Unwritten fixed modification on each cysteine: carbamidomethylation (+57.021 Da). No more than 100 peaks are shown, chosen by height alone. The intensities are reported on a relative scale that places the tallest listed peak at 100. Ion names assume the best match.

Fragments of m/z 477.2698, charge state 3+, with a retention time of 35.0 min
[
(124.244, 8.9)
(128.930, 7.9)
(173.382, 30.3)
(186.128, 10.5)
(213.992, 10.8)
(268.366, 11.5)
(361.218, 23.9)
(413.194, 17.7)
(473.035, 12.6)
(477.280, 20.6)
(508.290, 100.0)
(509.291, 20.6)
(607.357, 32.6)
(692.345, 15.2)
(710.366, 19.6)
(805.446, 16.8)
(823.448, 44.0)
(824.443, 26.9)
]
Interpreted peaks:
ion	m/z
y3	361.218
y4	508.290
y5	607.357
b4	413.194
b7	710.366
b8	823.448
b7-18	692.345
y4 isotope	509.291
Peptide: GFAHPVTLVFSVR
Conf.: strong
Modified residues: none
Molecular formula: C68H104N18O16
Calculated mass: 1428.7878 Da
Precursor mass error: -0.1 ppm
Intensity explained: 64%
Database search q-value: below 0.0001
Observed mass: 1428.788 Da

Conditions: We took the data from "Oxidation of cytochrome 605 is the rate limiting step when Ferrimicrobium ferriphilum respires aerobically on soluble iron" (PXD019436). The specimen is from Ferrimicrobium acidiphilum DSM 19497. The sample: strain: DSM 19497; material: cells. The proteins were cleaved with trypsin. Acquisition: HCD on Orbitrap Fusion.